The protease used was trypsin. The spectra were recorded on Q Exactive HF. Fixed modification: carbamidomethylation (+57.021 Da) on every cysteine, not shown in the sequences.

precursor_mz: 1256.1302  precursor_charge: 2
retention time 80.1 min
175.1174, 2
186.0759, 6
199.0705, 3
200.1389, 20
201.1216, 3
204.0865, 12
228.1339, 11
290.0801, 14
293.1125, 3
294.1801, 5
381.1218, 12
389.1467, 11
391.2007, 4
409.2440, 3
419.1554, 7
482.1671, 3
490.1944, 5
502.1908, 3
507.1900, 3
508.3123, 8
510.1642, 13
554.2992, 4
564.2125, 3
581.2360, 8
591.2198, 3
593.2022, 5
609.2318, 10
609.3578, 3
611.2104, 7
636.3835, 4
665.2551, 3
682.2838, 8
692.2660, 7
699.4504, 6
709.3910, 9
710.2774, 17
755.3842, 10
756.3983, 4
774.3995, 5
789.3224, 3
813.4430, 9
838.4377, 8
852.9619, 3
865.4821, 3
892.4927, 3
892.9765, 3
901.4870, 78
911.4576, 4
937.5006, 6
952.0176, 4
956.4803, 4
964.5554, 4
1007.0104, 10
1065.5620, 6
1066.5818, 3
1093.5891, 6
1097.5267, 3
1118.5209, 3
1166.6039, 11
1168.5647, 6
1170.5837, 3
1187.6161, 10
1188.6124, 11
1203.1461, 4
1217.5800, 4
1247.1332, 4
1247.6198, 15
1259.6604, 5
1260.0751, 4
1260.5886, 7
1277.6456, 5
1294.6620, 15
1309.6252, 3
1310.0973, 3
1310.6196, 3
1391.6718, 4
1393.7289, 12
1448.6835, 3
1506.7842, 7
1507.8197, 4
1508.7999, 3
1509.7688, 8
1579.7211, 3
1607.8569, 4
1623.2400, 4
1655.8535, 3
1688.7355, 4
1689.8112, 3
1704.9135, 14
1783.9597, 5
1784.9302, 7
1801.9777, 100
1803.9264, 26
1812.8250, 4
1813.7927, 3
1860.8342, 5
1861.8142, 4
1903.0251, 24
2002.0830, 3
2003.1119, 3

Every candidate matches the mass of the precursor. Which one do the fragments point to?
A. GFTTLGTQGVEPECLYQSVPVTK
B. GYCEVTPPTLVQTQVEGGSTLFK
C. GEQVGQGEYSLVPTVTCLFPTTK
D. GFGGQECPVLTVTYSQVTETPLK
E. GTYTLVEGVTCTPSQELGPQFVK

(B)

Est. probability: 99%
Peaks accounted for: 294.18 [y2], 508.31 [y4], 709.39 [y7], 838.44 [y8], 937.50 [y9], 1065.56 [y10], 1166.60 [y11], 1294.66 [y12], 1393.73 [y13], 1607.86 [y15], 1704.91 [y16], 852.96 [y16 2+], 1801.98 [y17], 901.49 [y17 2+], 1903.03 [y18], 952.02 [y18 2+], 2002.08 [y19], 381.12 [b3], 510.16 [b4], 609.23 [b5], 710.28 [b6], 1118.52 [b10], 1217.58 [b11], 1277.65 [y12-NH3], 1783.96 [y17-H2O], 1784.93 [y17-NH3], 892.49 [y17-H2O 2+], 892.98 [y17-NH3 2+], 591.22 [b5-H2O], 692.27 [b6-H2O], 789.32 [b7-H2O], 482.17 [a4], 581.24 [a5], 682.28 [a6], 1247.13 [parent-H2O 2+], 1247.62 [parent-NH3 2+], 200.14 [int(VQ-CO)], 201.12 [int(VT)], 228.13 [int(VQ)], 290.08 [int(CE)], 389.15 [int(CEV)], 409.24 [int(PPTL)], 490.19 [int(CEVT)]